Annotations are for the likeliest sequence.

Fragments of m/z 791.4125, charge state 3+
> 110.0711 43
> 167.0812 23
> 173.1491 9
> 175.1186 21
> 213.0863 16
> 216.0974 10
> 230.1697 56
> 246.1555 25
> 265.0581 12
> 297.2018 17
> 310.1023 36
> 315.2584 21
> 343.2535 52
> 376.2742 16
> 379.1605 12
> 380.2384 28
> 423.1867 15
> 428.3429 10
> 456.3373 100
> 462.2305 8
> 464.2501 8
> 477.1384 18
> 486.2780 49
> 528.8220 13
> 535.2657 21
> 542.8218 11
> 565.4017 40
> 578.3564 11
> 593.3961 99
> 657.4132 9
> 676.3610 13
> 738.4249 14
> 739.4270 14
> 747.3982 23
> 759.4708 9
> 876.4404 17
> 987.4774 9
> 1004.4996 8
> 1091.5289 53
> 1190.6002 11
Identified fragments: 175.1186 y1, 246.1555 y2, 462.2305 y4, 676.3610 y6, 747.3982 y7, 876.4404 y8, 1004.4996 y9, 1091.5289 y10, 1190.6002 y11, 343.2535 b1, 456.3373 b2, 593.3961 b3, 297.2018 b3++, 535.2657 b7++, 987.4774 y9-NH3, 759.4708 b5-H3PO4, 380.2384 b5-H3PO4++, 486.2780 b7-H3PO4++, 542.8218 b8-H3PO4++, 315.2584 a1, 428.3429 a2, 565.4017 a3, 213.0863 int. PD, 216.0974 int. SQ, 265.0581 int. PS[Phospho], 477.1384 int. PS[Phospho]PD, 110.0711 imm H, 230.1697 intact tag
Call: [TMT6plex]-LLHPS[Phospho]PDLVSQEATLSEAR - 90%
Modifications: a TMT 6/10/11-plex tag on the N-terminus and phosphorylation on S5
Formula: C97[13C]4H168N26[15N]O36P
Precursor error: +7.1 ppm
Explained intensity: 82%
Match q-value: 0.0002
Observed mass: 2371.216 Da
Residues the ladder does not order: P4-D7, T14-L15, S16-E17

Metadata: The sample was obtained from Homo sapiens. Protein cleavage by trypsin. Spectrometer: Q Exactive.